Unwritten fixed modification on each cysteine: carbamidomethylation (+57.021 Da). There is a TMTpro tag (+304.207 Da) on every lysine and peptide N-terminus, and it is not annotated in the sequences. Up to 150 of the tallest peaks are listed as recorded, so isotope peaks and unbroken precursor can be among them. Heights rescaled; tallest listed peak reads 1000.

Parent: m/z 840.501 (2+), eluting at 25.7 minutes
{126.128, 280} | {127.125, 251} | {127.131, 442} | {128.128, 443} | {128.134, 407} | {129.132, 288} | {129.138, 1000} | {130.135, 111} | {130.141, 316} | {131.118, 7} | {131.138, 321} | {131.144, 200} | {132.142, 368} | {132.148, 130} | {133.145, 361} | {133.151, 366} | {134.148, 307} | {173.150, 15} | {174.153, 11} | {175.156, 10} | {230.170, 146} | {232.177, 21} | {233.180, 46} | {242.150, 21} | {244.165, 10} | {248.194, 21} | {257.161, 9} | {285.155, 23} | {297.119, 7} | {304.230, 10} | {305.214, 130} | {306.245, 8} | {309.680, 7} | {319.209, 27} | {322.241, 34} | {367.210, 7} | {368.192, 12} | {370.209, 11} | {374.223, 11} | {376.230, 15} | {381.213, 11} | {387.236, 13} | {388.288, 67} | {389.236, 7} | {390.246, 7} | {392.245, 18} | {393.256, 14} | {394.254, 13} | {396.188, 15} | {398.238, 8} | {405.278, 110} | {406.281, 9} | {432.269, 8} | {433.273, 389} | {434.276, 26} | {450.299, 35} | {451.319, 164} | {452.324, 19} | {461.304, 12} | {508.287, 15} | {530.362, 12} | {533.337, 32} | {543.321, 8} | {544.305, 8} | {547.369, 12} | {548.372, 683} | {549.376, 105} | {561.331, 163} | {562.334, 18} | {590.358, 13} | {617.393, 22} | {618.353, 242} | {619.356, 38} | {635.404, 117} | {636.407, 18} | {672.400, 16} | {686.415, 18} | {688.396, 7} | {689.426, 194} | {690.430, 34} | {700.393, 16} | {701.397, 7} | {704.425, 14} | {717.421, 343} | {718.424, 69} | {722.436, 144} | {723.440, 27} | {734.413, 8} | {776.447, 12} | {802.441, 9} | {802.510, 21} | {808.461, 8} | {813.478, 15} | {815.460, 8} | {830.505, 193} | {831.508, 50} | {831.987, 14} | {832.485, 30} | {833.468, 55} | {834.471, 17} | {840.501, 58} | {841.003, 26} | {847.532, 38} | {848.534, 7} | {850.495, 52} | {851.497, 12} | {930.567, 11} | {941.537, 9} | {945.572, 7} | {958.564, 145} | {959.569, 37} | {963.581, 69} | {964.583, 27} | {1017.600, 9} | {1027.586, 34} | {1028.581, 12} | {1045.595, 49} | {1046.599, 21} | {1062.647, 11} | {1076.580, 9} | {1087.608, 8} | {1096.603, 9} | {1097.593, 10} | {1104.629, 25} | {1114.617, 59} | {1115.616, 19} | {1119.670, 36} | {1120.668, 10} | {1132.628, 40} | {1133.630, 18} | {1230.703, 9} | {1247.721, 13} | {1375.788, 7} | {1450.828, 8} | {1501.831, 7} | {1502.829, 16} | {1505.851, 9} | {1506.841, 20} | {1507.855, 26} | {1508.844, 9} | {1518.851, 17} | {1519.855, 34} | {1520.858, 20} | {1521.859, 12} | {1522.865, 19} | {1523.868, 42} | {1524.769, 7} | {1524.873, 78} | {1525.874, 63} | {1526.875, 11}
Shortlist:
1. QQGVLQSSPK	99%
Formula: C61[13C]14H128N16[15N]4O22
Intensity explained: 89%
Protein's organism: Rattus norvegicus
Residues whose order the peaks leave open: none
Fragment matches: 126.128 [reporter ion] | 127.125 [reporter ion] | 127.131 [reporter ion] | 128.128 [reporter ion] | 128.134 [reporter ion] | 129.132 [reporter ion] | 129.138 [reporter ion] | 130.135 [reporter ion] | 130.141 [reporter ion] | 131.138 [reporter ion] | 131.144 [reporter ion] | 132.142 [reporter ion] | 132.148 [reporter ion] | 133.145 [reporter ion] | 133.151 [reporter ion] | 134.148 [reporter ion] | 242.150 [int LQ] | 285.155 [int QGV] | 305.214 [whole tag] | 398.238 [int QGVL] | 405.278 [a(1)] | 406.281 [a(1) 13C] | 433.273 [b(1)] | 434.276 [b(1) 13C] | 451.319 [y(1)] | 452.324 [y(1) 13C] | 530.362 [y(2)-H2O] | 533.337 [a(2)] | 543.321 [b(2)-H2O] | 544.305 [b(2)-NH3] | 548.372 [y(2)] | 549.376 [y(2) 13C] | 561.331 [b(2)] | 562.334 [b(2) 13C] | 590.358 [a(3)] | 617.393 [y(3)-H2O] | 618.353 [b(3)] | 619.356 [b(3) 13C] | 635.404 [y(3)] | 636.407 [y(3) 13C] | 689.426 [a(4)] | 690.430 [a(4) 13C] | 700.393 [b(4)-NH3] | 701.397 [b(4)-NH3 13C] | 704.425 [y(4)-H2O] | 717.421 [b(4)] | 718.424 [b(4) 13C] | 722.436 [y(4)] | 723.440 [y(4) 13C] | 802.510 [a(5)] | 813.478 [b(5)-NH3] | 830.505 [b(5)] | 831.508 [b(5) 13C] | 831.987 [parent-NH3++] | 832.485 [y(5)-H2O] | 833.468 [y(5)-NH3] | 834.471 [y(5)-NH3 13C] | 840.501 [parent++] | 841.003 [parent++ 13C] | 850.495 [y(5)] | 851.497 [y(5) 13C] | 930.567 [a(6)] | 941.537 [b(6)-NH3] | 945.572 [y(6)-H2O] | 958.564 [b(6)] | 959.569 [b(6) 13C] | 963.581 [y(6)] | 964.583 [y(6) 13C] | 1017.600 [a(7)] | 1027.586 [b(7)-H2O] | 1028.581 [b(7)-H2O 13C] | 1045.595 [b(7)] | 1046.599 [b(7) 13C] | 1062.647 [y(7)] | 1104.629 [a(8)] | 1114.617 [b(8)-H2O] | 1115.616 [b(8)-H2O 13C] | 1119.670 [y(8)] | 1120.668 [y(8) 13C] | 1132.628 [b(8)] | 1133.630 [b(8) 13C] | 1230.703 [y(9)-NH3] | 1247.721 [y(9)]

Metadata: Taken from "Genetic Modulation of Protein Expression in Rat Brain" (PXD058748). The material is from Rattus norvegicus. Digested with trypsin. Note that the data were acquired on Orbitrap Fusion with HCD fragmentation.